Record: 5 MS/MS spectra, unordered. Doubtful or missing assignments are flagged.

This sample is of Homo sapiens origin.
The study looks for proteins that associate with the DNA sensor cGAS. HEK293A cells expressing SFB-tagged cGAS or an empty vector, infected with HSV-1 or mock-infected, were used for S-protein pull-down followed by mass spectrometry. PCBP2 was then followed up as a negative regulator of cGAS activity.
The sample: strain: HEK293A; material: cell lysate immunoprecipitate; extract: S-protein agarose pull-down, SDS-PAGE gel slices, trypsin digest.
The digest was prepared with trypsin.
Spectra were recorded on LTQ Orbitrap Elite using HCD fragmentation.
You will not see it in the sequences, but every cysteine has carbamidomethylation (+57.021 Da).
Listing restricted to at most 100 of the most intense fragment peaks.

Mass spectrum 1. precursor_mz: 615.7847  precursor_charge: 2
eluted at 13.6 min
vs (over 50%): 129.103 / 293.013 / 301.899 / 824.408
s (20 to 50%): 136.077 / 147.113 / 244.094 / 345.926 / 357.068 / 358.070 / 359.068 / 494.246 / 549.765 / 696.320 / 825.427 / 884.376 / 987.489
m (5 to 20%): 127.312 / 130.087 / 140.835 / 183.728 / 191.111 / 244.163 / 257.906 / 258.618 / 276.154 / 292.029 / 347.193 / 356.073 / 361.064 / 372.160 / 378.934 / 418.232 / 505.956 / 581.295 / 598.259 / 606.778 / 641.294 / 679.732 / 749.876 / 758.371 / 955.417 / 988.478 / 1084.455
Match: DAGWELDPAEK (very weak, 30%)
Assignments: 129.10 y1-H2O | 130.09 y1-NH3 | 147.11 y1 | 244.09 b3 | 276.15 y2 | 347.19 y3 | 494.25 y8²⁺ | 549.77 y10-NH3²⁺ | 606.78 precursor-H2O²⁺ | 884.38 b8 | 955.42 b9 | 987.49 y8 | 1084.46 b10

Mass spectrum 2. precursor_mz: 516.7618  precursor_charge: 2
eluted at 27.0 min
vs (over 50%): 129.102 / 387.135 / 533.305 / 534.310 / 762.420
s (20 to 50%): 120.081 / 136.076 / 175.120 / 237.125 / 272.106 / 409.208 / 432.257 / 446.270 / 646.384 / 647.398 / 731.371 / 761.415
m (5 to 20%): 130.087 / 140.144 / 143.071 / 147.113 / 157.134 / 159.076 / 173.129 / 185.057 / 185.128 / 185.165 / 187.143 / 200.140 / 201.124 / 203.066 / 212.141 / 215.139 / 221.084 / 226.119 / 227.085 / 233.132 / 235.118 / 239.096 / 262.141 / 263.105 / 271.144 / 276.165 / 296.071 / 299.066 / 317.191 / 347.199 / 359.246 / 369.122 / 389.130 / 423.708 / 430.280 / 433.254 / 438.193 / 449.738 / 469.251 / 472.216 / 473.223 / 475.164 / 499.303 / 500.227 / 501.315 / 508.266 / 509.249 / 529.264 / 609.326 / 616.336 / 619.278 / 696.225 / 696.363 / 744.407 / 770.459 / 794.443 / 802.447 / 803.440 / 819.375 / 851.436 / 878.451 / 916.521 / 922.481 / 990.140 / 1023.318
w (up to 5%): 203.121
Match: none found

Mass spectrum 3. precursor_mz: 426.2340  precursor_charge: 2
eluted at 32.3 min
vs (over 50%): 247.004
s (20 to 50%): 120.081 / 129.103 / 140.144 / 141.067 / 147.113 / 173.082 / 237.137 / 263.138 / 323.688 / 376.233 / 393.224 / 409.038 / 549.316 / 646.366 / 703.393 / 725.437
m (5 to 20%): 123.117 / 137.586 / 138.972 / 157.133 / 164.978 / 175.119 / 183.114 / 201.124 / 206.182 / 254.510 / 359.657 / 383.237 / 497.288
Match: unknown

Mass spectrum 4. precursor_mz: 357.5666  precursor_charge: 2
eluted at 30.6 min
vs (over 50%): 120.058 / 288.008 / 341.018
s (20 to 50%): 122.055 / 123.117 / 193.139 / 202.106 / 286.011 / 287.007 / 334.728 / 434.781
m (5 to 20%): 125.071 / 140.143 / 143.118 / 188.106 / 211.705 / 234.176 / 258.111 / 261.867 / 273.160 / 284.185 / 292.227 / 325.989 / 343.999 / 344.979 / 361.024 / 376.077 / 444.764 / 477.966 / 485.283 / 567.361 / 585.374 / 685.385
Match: unknown

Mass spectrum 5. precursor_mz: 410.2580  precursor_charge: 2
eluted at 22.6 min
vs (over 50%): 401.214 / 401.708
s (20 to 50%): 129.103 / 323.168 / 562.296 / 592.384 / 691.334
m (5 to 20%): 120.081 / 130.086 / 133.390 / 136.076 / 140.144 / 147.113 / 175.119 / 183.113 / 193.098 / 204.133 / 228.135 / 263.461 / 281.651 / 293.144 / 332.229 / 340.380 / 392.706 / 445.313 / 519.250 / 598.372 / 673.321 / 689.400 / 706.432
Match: VQFLGKK (moderate, 70%)
Assignments: 120.08 imm. F | 129.10 y1-H2O | 130.09 y1-NH3 | 147.11 y1 | 228.14 b2 | 332.23 y3 | 445.31 y4 | 592.38 y5